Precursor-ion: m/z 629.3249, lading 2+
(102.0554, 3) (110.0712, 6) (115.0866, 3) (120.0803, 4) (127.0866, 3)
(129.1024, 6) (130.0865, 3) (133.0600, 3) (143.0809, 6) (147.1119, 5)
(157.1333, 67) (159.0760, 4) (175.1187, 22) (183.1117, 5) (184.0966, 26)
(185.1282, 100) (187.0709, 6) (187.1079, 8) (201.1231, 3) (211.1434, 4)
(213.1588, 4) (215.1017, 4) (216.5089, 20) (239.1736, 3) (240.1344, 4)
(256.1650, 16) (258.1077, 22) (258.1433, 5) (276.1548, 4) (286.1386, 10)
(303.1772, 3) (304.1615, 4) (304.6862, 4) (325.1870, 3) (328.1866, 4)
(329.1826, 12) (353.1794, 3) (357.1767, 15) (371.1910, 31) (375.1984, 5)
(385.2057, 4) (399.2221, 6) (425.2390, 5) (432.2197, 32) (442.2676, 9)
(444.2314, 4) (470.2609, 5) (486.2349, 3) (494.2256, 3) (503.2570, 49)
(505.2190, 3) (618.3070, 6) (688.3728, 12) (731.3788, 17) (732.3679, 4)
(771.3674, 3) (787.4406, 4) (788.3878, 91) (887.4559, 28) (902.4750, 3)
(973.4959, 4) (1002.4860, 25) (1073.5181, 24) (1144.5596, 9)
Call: LAADVGK[+100.0160]AGAER (prob. 0.99)
Calculated monoisotopic mass: 1256.6361 Da
Mass error: -0.7 ppm
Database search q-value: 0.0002
Observed mass: 1256.635 Da
Residues whose order the peaks leave open: G6-K7
Ion assignments:
102.0554 → Imm-E
115.0866 → int. AA-CO
143.0809 → int. AA
157.1333 → a2+
159.0760 → int. AD-CO
175.1187 → y1+
185.1282 → b2+
187.0709 → int. AD
187.1079 → int. DV-CO
215.1017 → int. DV
256.1650 → b3+
258.1077 → int. AAD
258.1433 → int. GK[+100.0160]-CO
286.1386 → int. GK[+100.0160]
304.1615 → y2+
353.1794 → b4-H2O+
357.1767 → int. GK[+100.0160]A
371.1910 → b4+
375.1984 → y3+
385.2057 → int. VGK[+100.0160]
432.2197 → y4+
442.2676 → a5+
444.2314 → y8++
470.2609 → b5+
486.2349 → y5-NH3+
503.2570 → y5+
771.3674 → y7-NH3+
788.3878 → y7+
887.4559 → y8+
1002.4860 → y9+
1073.5181 → y10+
1144.5596 → y11+

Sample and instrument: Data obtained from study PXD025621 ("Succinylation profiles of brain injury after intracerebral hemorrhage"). The analysed material came from Mus musculus. Brain tissue lysed in urea buffer with nicotinamide and trichostatin A, trypsin-digested, succinyllysine peptides enriched with antibody beads, C18 ZipTip desalting; EASY-nLC 1200 reverse-phase gradient, Q Exactive HF(-X) data-dependent HCD, label-free quantification. Conditions of this sample: strain: C57BL/6; material: brain tissue; treatment: sham (saline injection); time: 3 days after surgery; extract: succinyllysine-enriched peptides. Proteins were digested with trypsin. Acquired on Q Exactive HF with HCD.